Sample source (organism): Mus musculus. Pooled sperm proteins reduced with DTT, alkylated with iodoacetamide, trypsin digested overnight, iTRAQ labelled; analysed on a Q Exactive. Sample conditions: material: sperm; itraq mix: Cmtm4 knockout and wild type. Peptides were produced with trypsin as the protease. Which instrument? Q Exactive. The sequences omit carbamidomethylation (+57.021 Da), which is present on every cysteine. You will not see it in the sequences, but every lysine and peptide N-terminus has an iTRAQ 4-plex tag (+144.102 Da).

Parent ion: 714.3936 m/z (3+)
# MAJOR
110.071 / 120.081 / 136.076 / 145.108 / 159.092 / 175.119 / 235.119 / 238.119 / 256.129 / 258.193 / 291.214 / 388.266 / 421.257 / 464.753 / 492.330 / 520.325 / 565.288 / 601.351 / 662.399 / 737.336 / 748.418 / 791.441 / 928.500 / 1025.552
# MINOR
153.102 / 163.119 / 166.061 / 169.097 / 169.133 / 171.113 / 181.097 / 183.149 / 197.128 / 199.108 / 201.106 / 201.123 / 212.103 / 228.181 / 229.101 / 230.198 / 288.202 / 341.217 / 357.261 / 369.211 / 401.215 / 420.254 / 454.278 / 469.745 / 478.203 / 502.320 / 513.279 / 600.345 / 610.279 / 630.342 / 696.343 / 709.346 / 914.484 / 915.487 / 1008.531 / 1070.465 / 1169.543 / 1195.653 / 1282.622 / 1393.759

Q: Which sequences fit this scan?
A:
* LYVPMPTGIPHENIFIR (confidence 0.99)

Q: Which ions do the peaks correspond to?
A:
H immonium: 110.071
F immonium: 120.081
Y immonium: 136.076
whole tag: 145.108
internal VP-CO: 169.133
internal GI: 171.113
y1: 175.119
internal PT-H2O: 181.097
internal VP: 197.128
internal PT: 199.108
internal PM-CO: 201.106
internal PM: 229.101
a1: 230.198
internal PH: 235.119
internal PTG-H2O: 238.119
internal PTG: 256.129
b1: 258.193
y2: 288.202
internal PTGI: 369.211
b2: 421.257
y7^2+: 464.753
internal PHEN: 478.203
a3: 492.330
y8^2+: 513.279
b3: 520.325
y5: 662.399
b5: 748.418
y6: 791.441
y7: 928.500
y8-NH3: 1008.531
y8: 1025.552
y10: 1195.653
y12: 1393.759

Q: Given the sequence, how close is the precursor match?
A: The calculated m/z equals 714.3948; accordingly, the error equals -1.6 ppm.

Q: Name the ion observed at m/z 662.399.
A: The peak at m/z 662.399 is y5: the last 5 residues (NIFIR), charge 1+.

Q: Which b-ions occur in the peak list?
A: b1, b2, b3 and b5.